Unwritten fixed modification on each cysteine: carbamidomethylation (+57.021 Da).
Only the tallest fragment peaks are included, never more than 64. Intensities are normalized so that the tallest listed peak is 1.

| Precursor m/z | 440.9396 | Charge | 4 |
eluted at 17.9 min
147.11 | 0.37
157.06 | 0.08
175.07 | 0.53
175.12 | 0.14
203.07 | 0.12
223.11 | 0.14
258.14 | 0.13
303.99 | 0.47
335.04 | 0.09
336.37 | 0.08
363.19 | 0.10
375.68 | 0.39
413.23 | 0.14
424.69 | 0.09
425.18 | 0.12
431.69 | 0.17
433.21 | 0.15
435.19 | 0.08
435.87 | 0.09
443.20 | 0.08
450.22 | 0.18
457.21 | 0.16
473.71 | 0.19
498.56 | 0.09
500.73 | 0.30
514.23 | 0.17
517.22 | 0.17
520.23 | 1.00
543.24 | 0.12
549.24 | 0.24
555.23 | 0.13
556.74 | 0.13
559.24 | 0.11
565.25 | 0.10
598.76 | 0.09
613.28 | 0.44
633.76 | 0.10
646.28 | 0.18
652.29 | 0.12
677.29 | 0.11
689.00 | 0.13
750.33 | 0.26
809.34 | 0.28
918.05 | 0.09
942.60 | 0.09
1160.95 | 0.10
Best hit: DSGRSEESYHYSSEK
Assignment confidence: confident, 99%
PTMs: none; Monoisotopic mass: 1759.7285 Da; Intensity explained: 50%; Protein match: Double-stranded RNA-specific adenosine deaminase (ADAR, A0AAA9S255); Protein positions: 602-616; Taxon: Bos taurus; Measured neutral mass: 1759.729 Da; Order taken from the database: G3-E6, S13-E14
Fragment annotation:
y1	147.11
y3	363.19
y4	450.22
y5	613.28
y6	750.33
y6²⁺	375.68
y7²⁺	457.21
y8²⁺	500.73
y9²⁺	565.25
y13³⁺	520.23
y14³⁺	549.24
b2	203.07
y2-H2O	258.14
a2	175.07

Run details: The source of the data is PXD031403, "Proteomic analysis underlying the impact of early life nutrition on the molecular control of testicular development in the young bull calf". Origin (species): Bos taurus. Sample conditions: material: testes parenchyma. The proteins were cleaved with trypsin. These are HCD spectra acquired on Q Exactive.